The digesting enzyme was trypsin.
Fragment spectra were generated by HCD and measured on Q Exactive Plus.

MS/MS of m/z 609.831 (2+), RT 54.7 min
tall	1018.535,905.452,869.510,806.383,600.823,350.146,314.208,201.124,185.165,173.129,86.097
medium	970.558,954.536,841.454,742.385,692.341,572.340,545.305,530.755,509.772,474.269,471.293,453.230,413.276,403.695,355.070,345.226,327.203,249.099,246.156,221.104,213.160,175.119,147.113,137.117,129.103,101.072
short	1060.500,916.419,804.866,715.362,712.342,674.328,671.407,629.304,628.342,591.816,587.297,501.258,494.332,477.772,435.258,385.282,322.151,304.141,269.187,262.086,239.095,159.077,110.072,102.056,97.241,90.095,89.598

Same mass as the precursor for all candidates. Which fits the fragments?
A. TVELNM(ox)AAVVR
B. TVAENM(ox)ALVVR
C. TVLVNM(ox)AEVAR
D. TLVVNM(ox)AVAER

The answer is C.

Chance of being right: 99%
Fragment annotation:
imm L/I: 86.097
imm E: 102.056
a(2): 173.129
y(1): 175.119
int. VL-CO: 185.165
b(2): 201.124
int. VL: 213.160
y(2): 246.156
int. NM(ox): 262.086
b(3): 314.208
int. LVN: 327.203
y(3): 345.226
a(4): 385.282
y(7)^2+: 403.695
b(4): 413.276
y(8)^2+: 453.230
y(4): 474.269
y(9)-CH4SO^2+: 477.772
y(9)-NH3^2+: 501.258
y(9)^2+: 509.772
y(5): 545.305
precursor-H2O^2+: 600.823
y(6)-CH4SO: 628.342
y(6)-H2O: 674.328
y(6): 692.341
y(7)-CH4SO: 742.385
y(7): 806.383
y(8)-CH4SO: 841.454
y(8): 905.452
y(9)-CH4SO: 954.536
y(9): 1018.535